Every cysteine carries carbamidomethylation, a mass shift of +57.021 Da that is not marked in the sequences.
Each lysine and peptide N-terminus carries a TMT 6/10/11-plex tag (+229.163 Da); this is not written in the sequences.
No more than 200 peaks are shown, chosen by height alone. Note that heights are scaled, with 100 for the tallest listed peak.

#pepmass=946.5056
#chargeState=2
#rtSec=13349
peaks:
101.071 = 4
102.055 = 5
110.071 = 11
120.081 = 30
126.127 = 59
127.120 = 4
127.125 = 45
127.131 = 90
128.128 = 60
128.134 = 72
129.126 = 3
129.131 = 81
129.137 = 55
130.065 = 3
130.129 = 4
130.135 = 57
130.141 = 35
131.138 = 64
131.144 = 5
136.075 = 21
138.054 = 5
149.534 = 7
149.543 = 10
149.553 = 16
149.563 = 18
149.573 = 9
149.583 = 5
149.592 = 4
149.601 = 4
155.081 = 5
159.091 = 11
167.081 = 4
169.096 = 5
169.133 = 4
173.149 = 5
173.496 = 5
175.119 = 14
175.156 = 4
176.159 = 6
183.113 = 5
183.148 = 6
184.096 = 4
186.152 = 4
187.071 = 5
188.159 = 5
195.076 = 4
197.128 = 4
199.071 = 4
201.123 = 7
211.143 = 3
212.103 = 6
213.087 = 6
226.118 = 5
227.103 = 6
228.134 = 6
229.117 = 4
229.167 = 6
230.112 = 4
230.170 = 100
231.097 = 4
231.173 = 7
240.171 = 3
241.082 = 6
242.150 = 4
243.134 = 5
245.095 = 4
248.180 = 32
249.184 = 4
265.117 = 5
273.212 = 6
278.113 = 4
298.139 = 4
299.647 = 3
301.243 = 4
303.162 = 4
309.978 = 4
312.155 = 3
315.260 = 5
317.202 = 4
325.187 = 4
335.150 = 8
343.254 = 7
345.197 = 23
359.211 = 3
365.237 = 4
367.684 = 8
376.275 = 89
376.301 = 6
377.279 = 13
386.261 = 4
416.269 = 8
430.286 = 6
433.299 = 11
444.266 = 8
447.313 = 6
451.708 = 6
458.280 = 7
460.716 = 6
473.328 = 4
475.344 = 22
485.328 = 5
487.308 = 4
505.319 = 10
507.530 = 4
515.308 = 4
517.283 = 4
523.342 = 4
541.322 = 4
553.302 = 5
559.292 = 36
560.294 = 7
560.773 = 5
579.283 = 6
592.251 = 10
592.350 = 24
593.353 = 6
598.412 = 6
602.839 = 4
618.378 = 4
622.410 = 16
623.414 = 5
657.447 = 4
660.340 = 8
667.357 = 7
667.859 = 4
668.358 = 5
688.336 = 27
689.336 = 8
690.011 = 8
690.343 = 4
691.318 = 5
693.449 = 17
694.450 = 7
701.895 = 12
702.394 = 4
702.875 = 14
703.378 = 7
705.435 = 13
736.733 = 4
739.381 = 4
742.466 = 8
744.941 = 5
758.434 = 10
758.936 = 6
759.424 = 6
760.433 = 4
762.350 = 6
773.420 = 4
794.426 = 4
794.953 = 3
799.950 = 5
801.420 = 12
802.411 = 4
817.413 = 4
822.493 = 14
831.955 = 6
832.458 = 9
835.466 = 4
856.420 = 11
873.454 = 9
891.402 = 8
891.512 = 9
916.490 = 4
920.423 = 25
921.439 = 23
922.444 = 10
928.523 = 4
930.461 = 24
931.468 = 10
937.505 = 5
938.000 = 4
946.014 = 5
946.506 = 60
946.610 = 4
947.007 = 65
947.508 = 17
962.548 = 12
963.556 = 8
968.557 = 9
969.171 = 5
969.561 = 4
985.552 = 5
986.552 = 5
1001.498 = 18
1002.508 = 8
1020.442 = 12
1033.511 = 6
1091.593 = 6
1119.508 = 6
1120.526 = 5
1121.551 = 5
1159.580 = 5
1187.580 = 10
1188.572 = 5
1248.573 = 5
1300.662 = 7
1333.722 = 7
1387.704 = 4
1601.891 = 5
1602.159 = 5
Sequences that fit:
- DVDEIEAWISEK (very high)
Precursor error: -0.7 ppm
Matched intensity: 59%
Bonds covered: 11 of 11
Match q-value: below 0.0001
From protein: Spectrin alpha chain, non-erythrocytic 1 (SPTAN1, A0A0B8RZ36)
Protein positions: 1539-1550
Precursor neutral mass: 1890.997 Da
Residues the ladder does not order: none
Identified fragments:
102.06	imm(E)
126.13	tag reporter
127.12	tag reporter
127.13	tag reporter
127.13	tag reporter
128.13	tag reporter
128.13	tag reporter
129.13	tag reporter
129.13	tag reporter
129.14	tag reporter
130.13	tag reporter
130.14	tag reporter
130.14	tag reporter
131.14	tag reporter
131.14	tag reporter
159.09	imm(W)
230.17	cleaved tag
231.17	cleaved tag 13C
317.20	a(1)
345.20	b(1)
376.28	y(1)
377.28	y(1) 13C
416.27	a(2)
444.27	b(2)
487.31	y(2)-18
505.32	y(2)
559.29	b(3)
560.29	b(3) 13C
592.35	y(3)
593.35	y(3) 13C
602.84	y(8)^2+
660.34	a(4)
667.36	y(9)^2+
667.86	y(9)^2+ 13C
668.36	y(9)^2+ 13C2
688.34	b(4)
689.34	b(4) 13C
690.34	b(4) 13C2
705.44	y(4)
773.42	a(5)
801.42	b(5)
891.51	y(5)
930.46	b(6)
931.47	b(6) 13C
937.51	parent-18^2+
938.00	parent-18^2+ 13C
946.51	parent^2+
947.01	parent^2+ 13C
947.51	parent^2+ 13C2
962.55	y(6)
963.56	y(6) 13C
1001.50	b(7)
1002.51	b(7) 13C
1091.59	y(7)
1159.58	a(8)
1187.58	b(8)
1300.66	b(9)
1333.72	y(9)
1387.70	b(10)

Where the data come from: Organism: Sus scrofa domesticus. Sample details: strain: Large White; material: myocardial tissue. The protease here was trypsin. Fragmentation: HCD; instrument: Orbitrap Fusion.